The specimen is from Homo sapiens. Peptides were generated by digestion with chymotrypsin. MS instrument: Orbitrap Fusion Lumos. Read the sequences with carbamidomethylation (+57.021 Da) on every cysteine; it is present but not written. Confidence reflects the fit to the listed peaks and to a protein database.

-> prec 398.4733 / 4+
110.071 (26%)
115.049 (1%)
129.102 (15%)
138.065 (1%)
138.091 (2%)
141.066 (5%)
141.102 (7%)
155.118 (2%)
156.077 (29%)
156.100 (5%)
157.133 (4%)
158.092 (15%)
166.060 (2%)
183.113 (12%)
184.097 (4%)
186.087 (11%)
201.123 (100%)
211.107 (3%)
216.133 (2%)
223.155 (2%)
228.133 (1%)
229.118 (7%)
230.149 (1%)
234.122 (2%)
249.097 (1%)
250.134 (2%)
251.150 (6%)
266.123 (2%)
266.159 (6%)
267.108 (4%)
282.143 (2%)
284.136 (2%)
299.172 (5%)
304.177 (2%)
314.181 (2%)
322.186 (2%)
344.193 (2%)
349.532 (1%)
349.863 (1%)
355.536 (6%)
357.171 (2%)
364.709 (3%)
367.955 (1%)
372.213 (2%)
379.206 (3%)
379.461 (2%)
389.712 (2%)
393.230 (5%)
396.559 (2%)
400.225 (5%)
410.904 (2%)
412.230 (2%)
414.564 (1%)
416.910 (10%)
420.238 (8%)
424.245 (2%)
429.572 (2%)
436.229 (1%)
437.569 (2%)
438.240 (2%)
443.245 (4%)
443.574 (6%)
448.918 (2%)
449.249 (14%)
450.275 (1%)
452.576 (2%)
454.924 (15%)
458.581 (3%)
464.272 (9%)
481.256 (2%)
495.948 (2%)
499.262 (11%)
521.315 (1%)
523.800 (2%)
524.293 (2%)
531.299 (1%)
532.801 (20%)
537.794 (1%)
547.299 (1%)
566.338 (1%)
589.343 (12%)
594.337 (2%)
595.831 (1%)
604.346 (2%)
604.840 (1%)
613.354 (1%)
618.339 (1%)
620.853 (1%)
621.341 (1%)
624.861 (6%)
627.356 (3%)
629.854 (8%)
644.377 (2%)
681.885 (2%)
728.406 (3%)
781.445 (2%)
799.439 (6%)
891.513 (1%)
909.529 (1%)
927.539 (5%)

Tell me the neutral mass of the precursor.
The value is 1589.864 Da, the product of (m/z − 1.00728) and 4.

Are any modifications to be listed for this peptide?
No, there is none to report.

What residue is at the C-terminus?
Histidine (H).

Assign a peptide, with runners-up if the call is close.
DLNALHKATKSKQH (secure)

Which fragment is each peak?
110.07: imm(H) | 138.07: y1-H2O | 156.08: y1 | 158.09: int NA-CO | 186.09: int NA | 201.12: a2 | 211.11: b2-H2O | 216.13: int KS | 223.16: int LH-CO | 228.13: int LN | 229.12: b2 | 230.15: int TK | 250.13: y4²⁺ | 251.15: int LH | 266.12: y2-H2O | 266.16: int HK | 267.11: y2-NH3 | 284.14: y2 | 299.17: int LNA | 314.18: y5²⁺ | 322.19: int ALH | 344.19: int SKQ | 355.54: y9³⁺ | 364.71: y6²⁺ | 393.23: y10³⁺ | 400.23: y7²⁺ | 412.23: y3 | 416.91: y11³⁺ | 436.23: int NALH | 454.92: y12³⁺ | 464.27: y8²⁺ | 481.26: y4-H2O | 499.26: y4 | 523.80: y9-H2O²⁺ | 524.29: y9-NH3²⁺ | 532.80: y9²⁺ | 589.34: y10²⁺ | 624.86: y11²⁺ | 627.36: y5 | 681.89: y12²⁺ | 728.41: y6 | 799.44: y7 | 909.53: y8-H2O | 927.54: y8

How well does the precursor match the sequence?
We calculate m/z 398.4732, so the error is +0.2 ppm.